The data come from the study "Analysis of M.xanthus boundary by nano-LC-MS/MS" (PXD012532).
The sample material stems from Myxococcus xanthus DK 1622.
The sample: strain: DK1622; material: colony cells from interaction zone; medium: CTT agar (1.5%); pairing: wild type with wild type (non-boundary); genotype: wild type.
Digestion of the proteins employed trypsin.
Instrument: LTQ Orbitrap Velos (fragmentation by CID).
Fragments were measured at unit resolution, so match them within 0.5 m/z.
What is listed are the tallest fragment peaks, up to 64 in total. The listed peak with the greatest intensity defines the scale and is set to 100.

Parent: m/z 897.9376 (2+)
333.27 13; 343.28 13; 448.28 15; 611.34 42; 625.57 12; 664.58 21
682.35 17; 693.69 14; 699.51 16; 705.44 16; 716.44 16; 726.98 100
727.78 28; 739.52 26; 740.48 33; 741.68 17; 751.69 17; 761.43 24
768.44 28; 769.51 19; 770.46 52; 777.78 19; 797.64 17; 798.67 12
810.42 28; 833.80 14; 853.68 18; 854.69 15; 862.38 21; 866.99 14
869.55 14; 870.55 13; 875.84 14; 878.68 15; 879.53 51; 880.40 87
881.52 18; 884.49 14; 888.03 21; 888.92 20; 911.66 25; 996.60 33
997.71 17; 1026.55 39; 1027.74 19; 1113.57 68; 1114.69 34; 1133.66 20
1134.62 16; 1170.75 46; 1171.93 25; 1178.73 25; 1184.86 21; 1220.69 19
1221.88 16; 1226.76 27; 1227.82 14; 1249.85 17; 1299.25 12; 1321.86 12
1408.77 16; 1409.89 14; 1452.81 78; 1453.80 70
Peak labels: 333.27 = y3 +GTR | 448.28 = y4 +D | 611.34 = y5 +Y | 739.52 = y6 +Q | 810.42 = y7 +A | 911.66 = y8 +T | 1026.55 = y9 +D | 1113.57 = y10 +S | 1226.76 = y11 +L | 1452.81 = y13 +PE | 726.98 = y13(2+) | 770.46 = y14(2+) +S | 343.28 = b4 | 682.35 = b7 +PEL | 884.49 = b9 +SD | 1184.86 = b12 +TAQ | 664.58 = b7-H2O | 1027.74 = y9 iso1 | 1114.69 = y10 iso1 | 1227.82 = y11 iso1 | 1453.80 = y13 iso1
Interpretation: LAASPELSDTAQYDGTR 90%
Chemical formula: C75H119N21O30
Error: +9.7 ppm
Bond coverage: 11 of 16
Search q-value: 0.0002
Protein match: Metallo-beta-lactamase family protein (MXAN_1578, Q1DBZ3)
Position in protein: 305-321
Species: Myxococcus xanthus
Order not shown by the fragments: L1-A3, P5-E6, G15-R17